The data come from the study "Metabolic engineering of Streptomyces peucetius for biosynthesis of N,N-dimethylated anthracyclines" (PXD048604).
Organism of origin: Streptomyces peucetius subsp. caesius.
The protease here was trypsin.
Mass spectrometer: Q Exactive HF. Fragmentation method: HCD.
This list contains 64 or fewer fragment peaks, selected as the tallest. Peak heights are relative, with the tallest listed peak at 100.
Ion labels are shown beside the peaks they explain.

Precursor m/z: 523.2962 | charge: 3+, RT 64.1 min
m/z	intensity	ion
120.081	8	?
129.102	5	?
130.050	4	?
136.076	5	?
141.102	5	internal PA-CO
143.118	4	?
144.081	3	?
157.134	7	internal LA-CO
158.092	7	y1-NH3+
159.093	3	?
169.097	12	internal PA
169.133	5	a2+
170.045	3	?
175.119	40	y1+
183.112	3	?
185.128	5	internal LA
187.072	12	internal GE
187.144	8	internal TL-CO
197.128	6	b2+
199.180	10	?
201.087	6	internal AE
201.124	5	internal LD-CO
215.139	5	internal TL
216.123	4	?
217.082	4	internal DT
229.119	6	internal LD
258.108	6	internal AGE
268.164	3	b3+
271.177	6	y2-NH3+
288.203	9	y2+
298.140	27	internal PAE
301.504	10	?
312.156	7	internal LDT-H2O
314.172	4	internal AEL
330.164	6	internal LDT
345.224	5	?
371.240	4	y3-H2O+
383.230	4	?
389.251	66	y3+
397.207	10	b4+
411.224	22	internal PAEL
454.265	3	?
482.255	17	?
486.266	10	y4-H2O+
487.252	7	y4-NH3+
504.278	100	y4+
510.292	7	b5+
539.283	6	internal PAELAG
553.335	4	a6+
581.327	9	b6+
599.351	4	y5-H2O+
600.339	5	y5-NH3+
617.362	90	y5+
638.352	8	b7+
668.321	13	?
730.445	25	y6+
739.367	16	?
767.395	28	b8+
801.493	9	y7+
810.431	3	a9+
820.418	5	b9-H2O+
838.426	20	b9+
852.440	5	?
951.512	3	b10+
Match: VPAELAGEALLDTLR
Estimated confidence: high
Mods: none
Precursor mass error: +3.2 ppm
Explained intensity: 84%
Taxon: Streptomyces peucetius
Precursor neutral mass: 1566.867 Da